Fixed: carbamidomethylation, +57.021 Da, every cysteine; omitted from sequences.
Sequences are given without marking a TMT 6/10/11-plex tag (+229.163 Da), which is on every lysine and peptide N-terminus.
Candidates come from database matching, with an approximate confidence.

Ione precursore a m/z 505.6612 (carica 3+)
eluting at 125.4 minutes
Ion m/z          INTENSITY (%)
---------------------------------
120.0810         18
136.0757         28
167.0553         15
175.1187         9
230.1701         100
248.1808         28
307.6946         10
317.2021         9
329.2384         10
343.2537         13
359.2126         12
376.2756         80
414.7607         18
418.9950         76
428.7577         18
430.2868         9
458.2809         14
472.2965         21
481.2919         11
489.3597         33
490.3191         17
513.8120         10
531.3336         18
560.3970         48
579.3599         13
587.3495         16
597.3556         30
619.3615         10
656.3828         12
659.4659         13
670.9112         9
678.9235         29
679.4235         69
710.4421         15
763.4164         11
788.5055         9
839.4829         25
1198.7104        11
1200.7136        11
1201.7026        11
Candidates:
1. VERLEVALK: 99%
Mods: only the fixed ones; Monoisotopic mass: 1513.9598 Da; Error: +1.3 ppm; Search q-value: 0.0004; Source protein: Optineurin (OPTN, Q96CV9); Residues: 247-255; Protein's organism: Homo sapiens; Precursor neutral mass: 1513.962 Da; Residues whose order the peaks leave open: none
Peaks accounted for: y1 at 376.2756, y2 at 489.3597, y3 at 560.3970, y4 at 659.4659, y5 at 788.5055, b1 at 329.2384, b2 at 458.2809, b3 2+ at 307.6946, b5 2+ at 428.7577, b7 2+ at 513.8120, b3-NH3 at 597.3556, b4-NH3 at 710.4421, b5-NH3 at 839.4829, a2 at 430.2868, tag ion at 230.1701

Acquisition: Organism of origin: Homo sapiens. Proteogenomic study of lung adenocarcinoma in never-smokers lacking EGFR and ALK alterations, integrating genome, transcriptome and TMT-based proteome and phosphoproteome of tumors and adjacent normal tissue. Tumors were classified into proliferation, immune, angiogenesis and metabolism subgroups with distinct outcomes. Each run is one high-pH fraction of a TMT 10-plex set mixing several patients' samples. Protein cleavage by trypsin. How were the spectra acquired? On Q Exactive, using HCD.